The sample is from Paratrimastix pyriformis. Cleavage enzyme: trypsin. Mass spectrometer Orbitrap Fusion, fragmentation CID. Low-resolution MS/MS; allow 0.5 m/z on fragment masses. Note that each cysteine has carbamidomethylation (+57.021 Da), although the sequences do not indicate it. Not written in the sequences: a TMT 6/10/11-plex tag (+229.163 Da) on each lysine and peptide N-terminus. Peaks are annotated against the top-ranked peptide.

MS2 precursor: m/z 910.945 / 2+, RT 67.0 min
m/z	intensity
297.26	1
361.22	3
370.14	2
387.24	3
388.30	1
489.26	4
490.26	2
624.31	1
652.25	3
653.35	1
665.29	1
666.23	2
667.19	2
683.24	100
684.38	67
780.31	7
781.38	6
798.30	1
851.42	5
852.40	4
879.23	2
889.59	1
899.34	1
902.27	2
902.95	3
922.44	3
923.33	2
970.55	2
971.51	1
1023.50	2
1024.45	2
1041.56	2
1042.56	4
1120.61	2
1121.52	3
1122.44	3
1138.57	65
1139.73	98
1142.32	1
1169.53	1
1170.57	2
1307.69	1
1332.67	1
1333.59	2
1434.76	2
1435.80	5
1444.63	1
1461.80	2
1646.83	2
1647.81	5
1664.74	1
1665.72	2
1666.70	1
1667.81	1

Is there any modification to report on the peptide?
No modification to report.

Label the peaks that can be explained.
387.24 (y3 +PDR), 683.24 (y6 +PAQ), 1041.56 (y10), 361.22 (b1 +M), 489.26 (b2 +Q), 652.25 (b3 +Y), 851.42 (b5 +QA), 922.44 (b6 +A), 1138.57 (b8 +TD), 1646.83 (b13), 666.23 (y6-NH3), 1121.52 (b8-NH3), 624.31 (a3), 388.30 (y3 iso1), 490.26 (b2 iso1), 653.35 (b3 iso1)

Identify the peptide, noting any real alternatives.
MQYQAATDPAQPDR, confident, 99%

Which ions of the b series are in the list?
b1, b2, b3, b5, b6, b8 and b13.